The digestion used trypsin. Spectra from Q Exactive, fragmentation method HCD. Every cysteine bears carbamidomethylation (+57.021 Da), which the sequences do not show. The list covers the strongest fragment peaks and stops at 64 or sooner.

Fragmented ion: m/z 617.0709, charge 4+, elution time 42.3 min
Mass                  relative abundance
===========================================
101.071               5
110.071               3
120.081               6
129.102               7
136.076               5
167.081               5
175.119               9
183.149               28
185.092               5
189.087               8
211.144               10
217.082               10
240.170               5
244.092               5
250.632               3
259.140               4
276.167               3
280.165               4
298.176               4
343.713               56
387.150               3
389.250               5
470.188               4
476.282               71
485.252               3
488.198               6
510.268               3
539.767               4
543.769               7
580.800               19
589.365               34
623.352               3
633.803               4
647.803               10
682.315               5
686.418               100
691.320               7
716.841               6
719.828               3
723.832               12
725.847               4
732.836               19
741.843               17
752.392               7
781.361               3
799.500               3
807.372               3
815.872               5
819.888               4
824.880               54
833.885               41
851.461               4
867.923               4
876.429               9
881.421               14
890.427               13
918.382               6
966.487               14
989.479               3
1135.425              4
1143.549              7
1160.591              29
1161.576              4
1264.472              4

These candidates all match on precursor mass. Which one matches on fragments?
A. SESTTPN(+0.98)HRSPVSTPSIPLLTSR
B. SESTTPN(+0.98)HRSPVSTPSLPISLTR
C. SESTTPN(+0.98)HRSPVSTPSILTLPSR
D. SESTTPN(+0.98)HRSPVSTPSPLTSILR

Selected: B, SESTTPN(+0.98)HRSPVSTPSLPISLTR.

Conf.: highly likely, 90%
Annotated peaks: H immonium at 110.071, int SP-H2O at 167.081, y1 at 175.119, int LP-CO at 183.149, int SP at 185.092, a2 at 189.087, int LP at 211.144, b2 at 217.082, y2-NH3 at 259.140, y2 at 276.167, int PSL-H2O at 280.165, int PSL at 298.176, y6^2 at 343.713, b4-H2O at 387.150, y3 at 389.250, y4 at 476.282, b5-H2O at 488.198, y5 at 589.365, b12^2 at 647.803, b13-H2O^2 at 682.315, y6 at 686.418, b13^2 at 691.320, b14-H2O^2 at 732.836, b14^2 at 741.843, b15-H2O^2 at 781.361, y7 at 799.500, b16-H2O^2 at 824.880, b16^2 at 833.885, b17-H2O^2 at 881.421, b17^2 at 890.427